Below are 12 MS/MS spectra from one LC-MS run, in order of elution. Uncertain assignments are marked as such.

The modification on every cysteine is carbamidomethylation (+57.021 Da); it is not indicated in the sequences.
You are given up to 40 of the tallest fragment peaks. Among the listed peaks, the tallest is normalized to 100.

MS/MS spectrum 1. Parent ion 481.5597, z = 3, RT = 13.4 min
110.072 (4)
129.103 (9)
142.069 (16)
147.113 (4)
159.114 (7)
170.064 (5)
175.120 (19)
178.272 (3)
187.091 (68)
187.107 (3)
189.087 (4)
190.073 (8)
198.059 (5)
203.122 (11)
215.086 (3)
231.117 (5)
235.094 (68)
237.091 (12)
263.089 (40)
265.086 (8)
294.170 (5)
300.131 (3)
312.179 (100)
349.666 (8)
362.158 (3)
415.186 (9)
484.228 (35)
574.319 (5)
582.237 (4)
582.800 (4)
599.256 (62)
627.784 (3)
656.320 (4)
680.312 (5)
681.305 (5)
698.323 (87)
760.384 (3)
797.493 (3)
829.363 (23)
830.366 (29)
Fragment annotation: 129.103 -> y1-H2O | 574.319 -> y5 | 147.113 -> y1 | 656.320 -> y11++ | 582.800 -> y10++ | 215.086 -> b2-CH4SO | 760.384 -> y7
Top candidate: MM[Oxidation]FEKGEPTQTK [80%] or M[Oxidation]MFEKGEPTQTK [10%]
The fragments leave the site open.

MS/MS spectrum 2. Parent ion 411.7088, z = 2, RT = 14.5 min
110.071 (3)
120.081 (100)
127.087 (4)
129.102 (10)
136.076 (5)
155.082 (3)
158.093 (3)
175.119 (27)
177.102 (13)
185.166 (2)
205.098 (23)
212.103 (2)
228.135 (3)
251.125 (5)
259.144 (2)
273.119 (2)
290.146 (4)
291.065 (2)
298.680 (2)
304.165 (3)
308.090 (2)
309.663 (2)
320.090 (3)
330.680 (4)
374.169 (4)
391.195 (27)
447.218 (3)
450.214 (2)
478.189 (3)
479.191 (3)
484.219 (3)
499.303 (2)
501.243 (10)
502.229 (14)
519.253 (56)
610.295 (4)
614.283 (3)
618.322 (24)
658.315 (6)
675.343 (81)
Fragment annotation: 120.081 -> imm. F | 675.343 -> y6 | 519.253 -> y4 | 391.195 -> y3 | 175.119 -> y1 | 618.322 -> y5 | 205.098 -> b2 | 502.229 -> y4-NH3 | 177.102 -> a2 | 501.243 -> y4-H2O | 658.315 -> y6-NH3 | 251.125 -> y4-H2O++ | 290.146 -> y2 | 374.169 -> y3-NH3 | 228.135 -> internal-VQ | 158.093 -> y1-NH3 | 304.165 -> b3 | 273.119 -> y2-NH3 | 309.663 -> y5++
Top candidate: FGVQTDR [90%]
PTMs: none | Calculated mass: 821.4032 Da

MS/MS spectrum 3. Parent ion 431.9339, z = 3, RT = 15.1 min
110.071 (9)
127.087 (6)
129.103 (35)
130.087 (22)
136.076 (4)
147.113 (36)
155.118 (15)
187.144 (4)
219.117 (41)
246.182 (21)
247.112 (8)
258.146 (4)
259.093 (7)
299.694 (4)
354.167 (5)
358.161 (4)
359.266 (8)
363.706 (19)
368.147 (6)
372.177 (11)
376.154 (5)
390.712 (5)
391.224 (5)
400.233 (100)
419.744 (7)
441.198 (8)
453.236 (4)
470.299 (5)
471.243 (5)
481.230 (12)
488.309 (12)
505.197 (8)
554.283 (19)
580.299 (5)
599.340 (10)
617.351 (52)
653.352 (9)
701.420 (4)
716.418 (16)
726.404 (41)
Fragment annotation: 147.113 -> y1 | 129.103 -> y1-H2O | 130.087 -> y1-NH3 | 110.071 -> imm. H | 419.744 -> y7++ | 701.420 -> y6 | 258.146 -> y2-H2O
Top candidate: IKTLHAQIIEK [90%]
PTMs: none | Calculated mass: 1292.7816 Da

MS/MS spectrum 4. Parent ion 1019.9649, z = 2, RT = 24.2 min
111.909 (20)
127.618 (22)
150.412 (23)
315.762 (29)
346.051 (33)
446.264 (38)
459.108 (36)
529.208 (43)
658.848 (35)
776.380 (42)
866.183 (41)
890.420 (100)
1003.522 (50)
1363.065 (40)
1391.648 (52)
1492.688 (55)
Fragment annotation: 890.420 -> y8 | 1492.688 -> y14 | 1391.648 -> y13 | 1003.522 -> y9 | 529.208 -> b5-H2O | 776.380 -> y7 | 446.264 -> y4
Top candidate: EVGNM[Oxidation]TGTTEINSDQGLEK [90%]
PTMs: oxidation on M5 | Calculated mass: 2037.9161 Da

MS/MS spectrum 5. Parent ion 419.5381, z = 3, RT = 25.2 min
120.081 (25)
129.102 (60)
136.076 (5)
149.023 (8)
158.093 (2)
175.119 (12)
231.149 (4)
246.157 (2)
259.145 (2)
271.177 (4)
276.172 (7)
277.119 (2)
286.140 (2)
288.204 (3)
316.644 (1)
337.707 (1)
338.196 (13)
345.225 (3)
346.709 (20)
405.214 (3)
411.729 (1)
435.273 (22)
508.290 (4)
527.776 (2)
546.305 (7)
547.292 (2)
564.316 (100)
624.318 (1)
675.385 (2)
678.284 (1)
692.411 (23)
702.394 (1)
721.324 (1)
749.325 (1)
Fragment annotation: 120.081 -> imm. F | 175.119 -> y1 | 136.076 -> imm. Y | 508.290 -> y4 | 345.225 -> y3 | 246.157 -> y2 | 158.093 -> y1-NH3 | 527.776 -> y9++ | 749.325 -> b7 | 721.324 -> a7 | 678.284 -> b6
Top candidate: DSGRDFAYVAR [99%]
PTMs: none | Calculated mass: 1255.5945 Da

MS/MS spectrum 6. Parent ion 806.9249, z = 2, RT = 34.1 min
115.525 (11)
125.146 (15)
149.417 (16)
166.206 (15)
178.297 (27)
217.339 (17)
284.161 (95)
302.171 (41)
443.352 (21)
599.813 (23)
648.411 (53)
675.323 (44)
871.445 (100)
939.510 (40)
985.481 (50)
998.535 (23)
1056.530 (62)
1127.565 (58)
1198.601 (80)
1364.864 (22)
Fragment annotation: 871.445 -> y8 | 284.161 -> b3-H2O | 1198.601 -> y12 | 1056.530 -> y10 | 1127.565 -> y11 | 985.481 -> y9 | 675.323 -> y6 | 302.171 -> b3 | 599.813 -> y12++
Top candidate: TSIIAAANPVGGHYNK [90%]
PTMs: none | Calculated mass: 1611.8369 Da

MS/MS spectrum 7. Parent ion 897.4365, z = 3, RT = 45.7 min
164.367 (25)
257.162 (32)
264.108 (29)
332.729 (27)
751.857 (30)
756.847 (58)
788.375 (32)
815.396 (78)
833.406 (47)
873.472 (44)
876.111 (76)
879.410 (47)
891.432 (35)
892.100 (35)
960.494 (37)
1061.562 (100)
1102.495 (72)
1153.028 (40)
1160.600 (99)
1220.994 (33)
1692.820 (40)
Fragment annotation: 1061.562 -> y10 | 1160.600 -> y11 | 815.396 -> b14++ | 876.111 -> prec-CH4SO+++ | 1102.495 -> b20++ | 756.847 -> b13-H2O++ | 873.472 -> y8 | 960.494 -> y9 | 891.432 -> prec-H2O+++ | 257.162 -> y2-H2O
Top candidate: [Acetyl]-AM[Oxidation]QEKYPTEGISHVTSPSSDVIQK [60%]

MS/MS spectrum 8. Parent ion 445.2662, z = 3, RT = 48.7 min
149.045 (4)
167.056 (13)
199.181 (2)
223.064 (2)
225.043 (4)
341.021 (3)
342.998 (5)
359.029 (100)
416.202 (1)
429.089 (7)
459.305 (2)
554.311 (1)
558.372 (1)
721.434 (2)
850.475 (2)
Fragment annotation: 199.181 -> a2 | 721.434 -> y6 | 850.475 -> y7 | 459.305 -> y4 | 558.372 -> y5 | 554.311 -> y10++
Top candidate: LLTGVEYVVGRK [90%]
PTMs: none | Calculated mass: 1332.7765 Da

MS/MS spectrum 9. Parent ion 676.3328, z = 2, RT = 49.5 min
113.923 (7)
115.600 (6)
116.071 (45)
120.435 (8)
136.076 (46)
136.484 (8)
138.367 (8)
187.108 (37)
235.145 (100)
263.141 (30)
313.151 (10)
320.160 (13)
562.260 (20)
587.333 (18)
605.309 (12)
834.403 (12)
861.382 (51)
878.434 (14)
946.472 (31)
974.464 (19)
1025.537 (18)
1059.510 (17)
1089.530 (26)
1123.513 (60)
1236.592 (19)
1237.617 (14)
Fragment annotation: 235.145 -> a2 | 1123.513 -> b9 | 136.076 -> imm. Y | 116.071 -> y1 | 263.141 -> b2 | 1089.530 -> y9 | 562.260 -> b9++ | 1236.592 -> b10 | 1059.510 -> b9-CH4SO | 320.160 -> b3
Top candidate: YVGIEREM[Oxidation]EIP [90%]
PTMs: oxidation on M8 | Calculated mass: 1350.6490 Da

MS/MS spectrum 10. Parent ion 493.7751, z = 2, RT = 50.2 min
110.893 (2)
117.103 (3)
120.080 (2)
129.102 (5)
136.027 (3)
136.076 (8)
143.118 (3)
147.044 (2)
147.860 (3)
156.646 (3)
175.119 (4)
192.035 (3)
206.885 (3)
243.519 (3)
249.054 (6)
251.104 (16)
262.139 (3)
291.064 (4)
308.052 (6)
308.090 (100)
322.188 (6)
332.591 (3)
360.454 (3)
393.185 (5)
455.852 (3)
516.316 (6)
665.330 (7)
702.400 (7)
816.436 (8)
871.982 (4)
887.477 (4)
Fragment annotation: 816.436 -> y6 | 702.400 -> y5 | 516.316 -> y4 | 887.477 -> y7 | 175.119 -> y1 | 143.118 -> a2
Top candidate: VANWLVER [90%]
PTMs: none | Calculated mass: 985.5345 Da

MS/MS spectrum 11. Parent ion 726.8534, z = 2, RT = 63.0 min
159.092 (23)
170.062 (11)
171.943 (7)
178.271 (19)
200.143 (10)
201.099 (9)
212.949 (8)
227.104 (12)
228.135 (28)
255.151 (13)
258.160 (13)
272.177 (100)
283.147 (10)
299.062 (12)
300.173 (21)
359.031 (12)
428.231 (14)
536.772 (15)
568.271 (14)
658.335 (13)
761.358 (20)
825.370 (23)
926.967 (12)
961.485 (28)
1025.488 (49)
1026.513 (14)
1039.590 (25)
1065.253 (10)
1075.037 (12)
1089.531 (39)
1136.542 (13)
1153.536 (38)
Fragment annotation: 272.177 -> a2 | 1025.488 -> y8 | 1153.536 -> y9 | 961.485 -> y8-CH4SO | 159.092 -> imm. W | 825.370 -> y6 | 300.173 -> b2 | 428.231 -> b3 | 568.271 -> y9-H2O++
Top candidate: WIQSIM[Oxidation]DM[Oxidation]LQR [90%]
PTMs: oxidation on M6 and oxidation on M8 | Calculated mass: 1451.6901 Da

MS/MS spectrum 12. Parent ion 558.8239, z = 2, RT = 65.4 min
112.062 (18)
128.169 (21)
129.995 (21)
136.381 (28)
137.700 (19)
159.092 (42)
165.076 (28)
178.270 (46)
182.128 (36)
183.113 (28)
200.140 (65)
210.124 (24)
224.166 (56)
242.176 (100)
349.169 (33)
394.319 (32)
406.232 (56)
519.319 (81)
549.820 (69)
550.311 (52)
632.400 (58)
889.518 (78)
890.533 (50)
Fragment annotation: 519.319 -> y5 | 889.518 -> y8 | 549.820 -> prec-H2O++ | 200.140 -> a2 | 632.400 -> y6 | 406.232 -> y4 | 550.311 -> prec-NH3++ | 159.092 -> imm. W | 210.124 -> b2-H2O
Top candidate: QVAWILATSK [90%]
PTMs: none | Calculated mass: 1115.6339 Da

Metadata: Organism of origin: Homo sapiens. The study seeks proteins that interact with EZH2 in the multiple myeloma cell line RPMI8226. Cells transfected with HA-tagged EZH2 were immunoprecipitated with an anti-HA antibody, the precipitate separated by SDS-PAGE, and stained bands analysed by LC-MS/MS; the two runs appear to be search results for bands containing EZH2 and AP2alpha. Experimental condition: strain: RPMI8226; material: myeloma cell line immunoprecipitate; genotype: transfected with HA-EZH2 plasmid; treatment: anti-HA immunoprecipitation (bait HA-EZH2); extract: anti-HA immunoprecipitate, SDS-PAGE gel band, trypsin digest. Proteins were proteolysed with trypsin. Instrument: LTQ Orbitrap (fragmentation by HCD).